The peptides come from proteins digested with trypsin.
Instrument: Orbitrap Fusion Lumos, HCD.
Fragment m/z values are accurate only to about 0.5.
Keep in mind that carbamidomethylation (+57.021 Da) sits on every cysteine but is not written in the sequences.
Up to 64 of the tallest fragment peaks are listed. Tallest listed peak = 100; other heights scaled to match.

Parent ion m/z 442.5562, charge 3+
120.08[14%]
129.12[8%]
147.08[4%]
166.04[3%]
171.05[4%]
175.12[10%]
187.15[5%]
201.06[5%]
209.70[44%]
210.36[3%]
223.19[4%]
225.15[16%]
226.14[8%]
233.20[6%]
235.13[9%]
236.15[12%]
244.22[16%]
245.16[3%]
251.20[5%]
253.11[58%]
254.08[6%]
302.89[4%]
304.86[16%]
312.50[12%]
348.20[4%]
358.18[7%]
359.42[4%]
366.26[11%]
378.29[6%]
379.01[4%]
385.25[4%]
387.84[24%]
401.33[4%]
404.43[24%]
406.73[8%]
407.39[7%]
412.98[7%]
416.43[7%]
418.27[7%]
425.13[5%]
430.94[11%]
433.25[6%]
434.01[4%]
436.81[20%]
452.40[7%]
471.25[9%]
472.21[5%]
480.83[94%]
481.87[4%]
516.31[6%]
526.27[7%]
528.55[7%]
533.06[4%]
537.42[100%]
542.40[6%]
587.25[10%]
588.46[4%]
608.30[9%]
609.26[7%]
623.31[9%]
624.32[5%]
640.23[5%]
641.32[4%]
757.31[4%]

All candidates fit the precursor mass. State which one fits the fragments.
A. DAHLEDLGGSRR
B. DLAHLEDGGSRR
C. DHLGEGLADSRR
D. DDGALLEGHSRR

C

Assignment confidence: 99%
Explained peaks: {"175.12": "y1", "209.70": "y3++", "225.15": "a2", "235.13": "b2-H2O", "253.11": "b2", "348.20": "b3-H2O", "366.26": "b3", "387.84": "y7++", "404.43": "y11+++", "418.27": "y3", "436.81": "precursor-H2O+++", "452.40": "y8++", "480.83": "y9++", "537.42": "y10++", "587.25": "y5-NH3"}